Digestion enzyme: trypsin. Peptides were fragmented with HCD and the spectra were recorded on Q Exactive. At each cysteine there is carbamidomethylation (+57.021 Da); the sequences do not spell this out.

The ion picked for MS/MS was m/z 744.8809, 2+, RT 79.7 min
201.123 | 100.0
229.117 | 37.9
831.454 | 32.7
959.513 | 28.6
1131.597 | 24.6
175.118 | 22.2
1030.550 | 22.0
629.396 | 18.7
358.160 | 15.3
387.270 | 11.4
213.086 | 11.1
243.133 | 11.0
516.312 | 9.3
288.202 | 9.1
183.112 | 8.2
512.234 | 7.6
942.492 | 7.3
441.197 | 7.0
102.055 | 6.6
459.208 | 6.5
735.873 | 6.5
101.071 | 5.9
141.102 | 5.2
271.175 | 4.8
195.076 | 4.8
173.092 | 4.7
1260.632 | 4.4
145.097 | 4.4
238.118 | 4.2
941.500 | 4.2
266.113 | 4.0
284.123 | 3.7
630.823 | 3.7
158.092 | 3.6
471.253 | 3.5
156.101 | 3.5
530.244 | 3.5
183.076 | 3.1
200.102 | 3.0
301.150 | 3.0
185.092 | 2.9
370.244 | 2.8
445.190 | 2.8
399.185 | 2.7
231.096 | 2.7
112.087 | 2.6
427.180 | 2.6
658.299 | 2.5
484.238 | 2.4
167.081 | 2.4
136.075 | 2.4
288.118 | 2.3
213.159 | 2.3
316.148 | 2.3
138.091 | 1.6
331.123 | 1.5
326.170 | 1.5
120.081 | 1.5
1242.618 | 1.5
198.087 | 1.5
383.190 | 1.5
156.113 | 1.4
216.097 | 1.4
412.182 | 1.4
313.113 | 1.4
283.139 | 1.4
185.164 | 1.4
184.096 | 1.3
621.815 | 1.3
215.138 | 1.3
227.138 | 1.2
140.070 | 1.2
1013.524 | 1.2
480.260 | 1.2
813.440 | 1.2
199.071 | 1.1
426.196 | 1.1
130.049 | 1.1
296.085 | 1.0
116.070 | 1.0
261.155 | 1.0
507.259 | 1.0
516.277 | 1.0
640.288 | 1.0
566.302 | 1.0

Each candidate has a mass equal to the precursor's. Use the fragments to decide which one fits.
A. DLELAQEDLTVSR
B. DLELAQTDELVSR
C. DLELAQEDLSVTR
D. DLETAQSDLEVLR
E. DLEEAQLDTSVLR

D.

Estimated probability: 0.99
Fragment assignments: 101.071 [imm(Q)] | 102.055 [imm(E)] | 112.087 [imm(R-NH3)] | 145.097 [TA-CO internal] | 158.092 [y1-NH3] | 173.092 [TA internal] | 175.118 [y1] | 185.164 [VL-CO internal] | 198.087 [QS-H2O internal] | 200.102 [AQ internal] | 201.123 [a2] | 213.086 [ET-H2O internal] | 213.159 [VL internal] | 215.138 [LE-CO internal] | 216.097 [QS internal] | 229.117 [b2] | 231.096 [ET internal] | 243.133 [LE internal] | 271.175 [y2-NH3] | 283.139 [TAQ-H2O internal] | 288.202 [y2] | 301.150 [TAQ internal] | 313.113 [QSD-H2O internal] | 316.148 [SDL internal] | 331.123 [QSD internal] | 358.160 [b3] | 370.244 [y3-NH3] | 387.270 [y3] | 441.197 [b4-H2O] | 445.190 [SDLE internal] | 459.208 [b4] | 471.253 [y8-H2O++] | 480.260 [y8++] | 512.234 [b5-H2O] | 516.312 [y4] | 530.244 [b5] | 566.302 [y10++] | 621.815 [y11-H2O++] | 629.396 [y5] | 630.823 [y11++] | 640.288 [b6-H2O] | 658.299 [b6] | 735.873 [precursor-H2O++] | 813.440 [y7-H2O] | 831.454 [y7] | 941.500 [y8-H2O] | 942.492 [y8-NH3] | 959.513 [y8] | 1013.524 [y9-NH3] | 1030.550 [y9] | 1131.597 [y10] | 1242.618 [y11-H2O] | 1260.632 [y11]